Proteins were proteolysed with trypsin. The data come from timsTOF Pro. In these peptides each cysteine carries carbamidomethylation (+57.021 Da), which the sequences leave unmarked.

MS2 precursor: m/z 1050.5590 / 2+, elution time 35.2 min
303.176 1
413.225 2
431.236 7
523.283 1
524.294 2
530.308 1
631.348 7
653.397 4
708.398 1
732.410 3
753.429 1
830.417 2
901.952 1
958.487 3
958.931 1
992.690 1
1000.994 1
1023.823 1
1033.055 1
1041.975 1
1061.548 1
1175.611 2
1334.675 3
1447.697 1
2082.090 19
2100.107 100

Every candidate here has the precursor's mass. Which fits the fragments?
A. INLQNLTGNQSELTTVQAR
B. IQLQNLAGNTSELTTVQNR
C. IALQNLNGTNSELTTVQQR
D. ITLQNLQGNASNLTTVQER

Final answer: C, IALQNLNGTNSELTTVQQR. The matched b and y ions number 0 for A, 0 for B, 11 for C and 0 for D.

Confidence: very strong, 99%
Fragment assignments: 303.176: y2 | 431.236: y3 | 530.308: y4 | 631.348: y5 | 732.410: y6 | 1061.548: y9 | 1175.611: y10 | 1447.697: y13 | 901.952: y16^2 | 958.487: y17^2 | 653.397: b6 | 413.225: y3-18 | 523.283: b5-17 | 2100.107: prec